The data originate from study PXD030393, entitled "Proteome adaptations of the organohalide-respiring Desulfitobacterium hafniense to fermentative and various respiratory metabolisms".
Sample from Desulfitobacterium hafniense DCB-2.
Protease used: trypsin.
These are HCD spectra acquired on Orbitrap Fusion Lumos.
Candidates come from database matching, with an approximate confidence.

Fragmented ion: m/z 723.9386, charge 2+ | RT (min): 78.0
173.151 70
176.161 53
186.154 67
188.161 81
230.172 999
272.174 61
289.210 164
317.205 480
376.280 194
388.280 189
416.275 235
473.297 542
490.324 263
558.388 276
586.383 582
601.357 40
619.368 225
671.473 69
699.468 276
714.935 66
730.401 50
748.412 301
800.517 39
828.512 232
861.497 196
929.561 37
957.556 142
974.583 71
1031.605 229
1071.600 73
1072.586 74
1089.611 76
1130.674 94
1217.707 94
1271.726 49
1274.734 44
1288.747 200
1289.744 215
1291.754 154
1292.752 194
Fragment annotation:
tag ion	230.172
a1+	289.210
b1+	317.205
y1+	376.280
a2+	388.280
b2+	416.275
b3+	473.297
y2+	490.324
a4+	558.388
b4+	586.383
y3-H2O+	601.357
y3+	619.368
a5+	671.473
b5+	699.468
prec-H2O++	714.935
y4-H2O+	730.401
y4+	748.412
a6+	800.517
b6+	828.512
y5+	861.497
a7+	929.561
b7+	957.556
y6+	974.583
y7+	1031.605
b8+	1071.600
y8+	1130.674
Proposed sequence: [TMT6plex]-SVGLIEENK[TMT6plex]
How sure: very high
Modifications: a TMT 6/10/11-plex tag on the N-terminus and a TMT 6/10/11-plex tag on K9
Formula: C58[13C]8H113N13[15N]2O20
Calculated mass: 1445.8495 Da
Mass error: +9.1 ppm
Intensity explained: 81%
Cleavages seen: 8 of 8
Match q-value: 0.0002
Protein's organism: Desulfitobacterium hafniense
Neutral mass: 1445.863 Da
Order not shown by the fragments: none